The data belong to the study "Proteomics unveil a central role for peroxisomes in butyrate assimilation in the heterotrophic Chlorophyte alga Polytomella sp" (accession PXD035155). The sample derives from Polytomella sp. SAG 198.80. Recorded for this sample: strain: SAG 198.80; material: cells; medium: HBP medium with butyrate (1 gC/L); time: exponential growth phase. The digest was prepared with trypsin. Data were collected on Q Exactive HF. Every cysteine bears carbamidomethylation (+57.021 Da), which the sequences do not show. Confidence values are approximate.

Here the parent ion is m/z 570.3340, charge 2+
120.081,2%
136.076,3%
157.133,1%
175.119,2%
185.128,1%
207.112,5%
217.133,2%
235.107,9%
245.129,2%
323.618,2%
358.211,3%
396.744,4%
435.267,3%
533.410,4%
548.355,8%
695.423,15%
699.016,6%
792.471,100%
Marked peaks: 175.119 is y1, 435.267 is y3, 548.355 is y4, 695.423 is y5, 792.471 is y6, 396.744 is y6++, 235.107 is b2, 207.112 is a2, 157.133 is int. AL-CO, 185.128 is int. AL, 217.133 is int. PF-CO, 245.129 is int. PF, 358.211 is int. LPF, 120.081 is imm F, 136.076 is imm Y
Best hit: YALPFLLFR, 99%
Modified residues: none
Calculated mass: 1138.6539 Da
Matched intensity: 93%
Bond coverage: 6 of 8
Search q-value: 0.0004
Precursor neutral mass: 1138.653 Da
Stretches of unproven order: Y1-A2, L7-F8